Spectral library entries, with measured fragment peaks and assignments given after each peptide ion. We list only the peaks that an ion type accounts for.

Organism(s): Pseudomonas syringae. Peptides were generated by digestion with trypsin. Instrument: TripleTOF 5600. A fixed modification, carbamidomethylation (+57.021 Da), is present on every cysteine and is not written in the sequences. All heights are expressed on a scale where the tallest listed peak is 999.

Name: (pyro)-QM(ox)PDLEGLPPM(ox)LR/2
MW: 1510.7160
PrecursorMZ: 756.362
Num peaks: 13
259.07 203 b2
455.21 173 int. PDLE
471.16 359 b4
512.23 237 int. PDLEG
565.35 474 y5-CH4SO
584.24 203 b5
627.33 135 y11²⁺
629.34 999 y5
742.43 102 y6
799.45 213 y7
883.40 102 b8
1253.65 238 y11
1511.73 450 p
Probability correct: 0.99

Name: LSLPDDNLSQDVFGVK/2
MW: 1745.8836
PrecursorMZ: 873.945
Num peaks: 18
147.11 99 y1
201.13 76 b2
296.20 162 b3-H2O
303.20 84 y3
328.11 210 int. PDD
442.15 168 int. PDDN
450.27 132 y4
664.36 153 y6
717.35 999 y13²⁺
773.89 290 y14²⁺
792.44 92 y7
879.45 432 y8
992.54 77 y9
1106.59 127 y10
1221.61 154 y11
1336.65 181 y12
1415.67 149 y13-H2O
1433.69 396 y13
Probability correct: 0.99

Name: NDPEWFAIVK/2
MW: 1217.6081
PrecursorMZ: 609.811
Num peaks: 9
129.10 63 y1-H2O
147.11 63 y1
202.08 140 a2
230.08 274 b2
577.36 126 y5
631.28 215 int. PEWFA
763.45 511 y6
892.49 255 y7
989.55 999 y8
Probability correct: 0.99